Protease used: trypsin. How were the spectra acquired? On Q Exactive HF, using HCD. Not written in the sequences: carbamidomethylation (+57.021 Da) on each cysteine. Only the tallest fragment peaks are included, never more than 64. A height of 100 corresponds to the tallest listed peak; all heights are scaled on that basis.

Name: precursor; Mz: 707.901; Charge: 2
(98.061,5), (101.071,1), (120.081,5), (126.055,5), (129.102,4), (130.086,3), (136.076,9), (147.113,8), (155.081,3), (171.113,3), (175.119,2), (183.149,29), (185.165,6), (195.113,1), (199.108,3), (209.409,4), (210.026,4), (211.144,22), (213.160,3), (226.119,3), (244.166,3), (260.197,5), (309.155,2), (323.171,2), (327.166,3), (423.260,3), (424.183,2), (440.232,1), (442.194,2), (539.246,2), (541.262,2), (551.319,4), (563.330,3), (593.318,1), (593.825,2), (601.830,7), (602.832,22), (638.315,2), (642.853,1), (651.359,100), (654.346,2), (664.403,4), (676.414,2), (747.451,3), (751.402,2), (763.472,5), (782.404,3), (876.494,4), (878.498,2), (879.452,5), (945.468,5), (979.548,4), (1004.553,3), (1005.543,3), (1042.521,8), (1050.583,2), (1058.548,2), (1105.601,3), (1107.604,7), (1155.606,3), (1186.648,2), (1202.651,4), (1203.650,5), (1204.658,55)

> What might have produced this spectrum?
IPPGATDVLGAYIK
Probability correct: 0.99
Alternatives: none

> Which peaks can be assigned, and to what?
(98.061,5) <unknown>, (101.071,1) <unknown>, (120.081,5) <unknown>, (126.055,5) <unknown>, (129.102,4) <y1-H2O>, (130.086,3) <y1-NH3>, (136.076,9) <imm Y>, (147.113,8) <y1>, (155.081,3) <internal PG>, (171.113,3) <internal LG>, (175.119,2) <unknown>, (183.149,29) <a2>, (185.165,6) <internal VL-CO>, (195.113,1) <internal PP>, (199.108,3) <unknown>, (209.409,4) <unknown>, (210.026,4) <unknown>, (211.144,22) <b2>, (213.160,3) <internal VL>, (226.119,3) <internal PGA>, (244.166,3) <unknown>, (260.197,5) <y2>, (309.155,2) <unknown>, (323.171,2) <internal PPGA>, (327.166,3) <internal PGAT>, (423.260,3) <y3>, (424.183,2) <unknown>, (440.232,1) <unknown>, (442.194,2) <internal PGATD>, (539.246,2) <internal PPGATD>, (541.262,2) <internal PGATDV>, (551.319,4) <y5>, (563.330,3) <unknown>, (593.318,1) <unknown>, (593.825,2) <y12-H2O++>, (601.830,7) <unknown>, (602.832,22) <y12++>, (638.315,2) <unknown>, (642.853,1) <unknown>, (651.359,100) <y13++>, (654.346,2) <unknown>, (664.403,4) <y6>, (676.414,2) <unknown>, (747.451,3) <unknown>, (751.402,2) <b8>, (763.472,5) <y7>, (782.404,3) <unknown>, (876.494,4) <unknown>, (878.498,2) <y8>, (879.452,5) <unknown>, (945.468,5) <unknown>, (979.548,4) <y9>, (1004.553,3) <unknown>, (1005.543,3) <unknown>, (1042.521,8) <unknown>, (1050.583,2) <y10>, (1058.548,2) <unknown>, (1105.601,3) <unknown>, (1107.604,7) <y11>, (1155.606,3) <b12>, (1186.648,2) <y12-H2O>, (1202.651,4) <unknown>, (1203.650,5) <unknown>, (1204.658,55) <y12>

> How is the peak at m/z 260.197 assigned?
That's y2 at m/z 260.197, in other words the last 2 residues (IK), charge 1+.

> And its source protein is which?
Slr1173 protein (slr1173, P74254), residues 189 to 202.

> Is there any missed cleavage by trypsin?
None.

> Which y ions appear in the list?
y1, y2, y3, y5, y6, y7, y8, y9, y10, y11, y12 and y13.